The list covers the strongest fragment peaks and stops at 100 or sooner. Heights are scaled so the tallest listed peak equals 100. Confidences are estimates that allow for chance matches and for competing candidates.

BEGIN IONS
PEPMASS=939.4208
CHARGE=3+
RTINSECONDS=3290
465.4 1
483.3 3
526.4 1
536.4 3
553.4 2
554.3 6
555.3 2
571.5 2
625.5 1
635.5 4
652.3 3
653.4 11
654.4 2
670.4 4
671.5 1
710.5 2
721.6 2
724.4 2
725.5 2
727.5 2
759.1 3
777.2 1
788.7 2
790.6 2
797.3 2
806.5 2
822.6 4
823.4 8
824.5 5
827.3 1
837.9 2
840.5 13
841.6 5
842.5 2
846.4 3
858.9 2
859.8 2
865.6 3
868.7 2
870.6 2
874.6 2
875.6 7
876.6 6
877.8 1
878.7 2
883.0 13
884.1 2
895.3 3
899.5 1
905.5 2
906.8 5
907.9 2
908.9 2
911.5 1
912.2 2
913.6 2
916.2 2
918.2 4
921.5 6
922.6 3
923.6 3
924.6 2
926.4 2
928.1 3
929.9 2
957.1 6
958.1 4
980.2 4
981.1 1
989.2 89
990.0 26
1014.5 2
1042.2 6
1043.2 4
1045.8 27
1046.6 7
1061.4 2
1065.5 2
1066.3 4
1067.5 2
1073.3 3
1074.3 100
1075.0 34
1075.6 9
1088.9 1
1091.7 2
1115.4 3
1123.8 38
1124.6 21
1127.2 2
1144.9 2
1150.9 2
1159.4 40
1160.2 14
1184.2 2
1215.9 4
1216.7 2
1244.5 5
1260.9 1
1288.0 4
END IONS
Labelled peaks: 883.0 y17 2+; 989.2 y19 2+; 1045.8 y20 2+; 1074.3 y21 2+; 1123.8 y22 2+; 1159.4 y23 2+; 670.4 b8; 840.5 b10; 554.3 b7-NH3; 652.3 b8-H2O; 653.4 b8-NH3; 823.4 b10-NH3; 555.3 b7-NH3 isotope; 654.4 b8-NH3 isotope; 671.5 b8 isotope; 824.5 b10-NH3 isotope; 841.6 b10 isotope
Best hit: GNASGLAVGLPDGQMGNSEVGHM[Oxidation]NM[Oxidation]GAGR
Match confidence: high, 85%
Explained intensity: 54%; Bond coverage: 6 of 28; Neutral mass: 2815.241 Da

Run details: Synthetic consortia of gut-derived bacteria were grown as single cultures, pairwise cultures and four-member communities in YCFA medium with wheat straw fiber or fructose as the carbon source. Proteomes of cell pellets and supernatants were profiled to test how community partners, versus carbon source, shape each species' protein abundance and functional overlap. Sample conditions: medium: YCFA medium. Digested with trypsin. Fragmentation: CID. Fragments were measured at unit resolution, so match them within 0.5 m/z.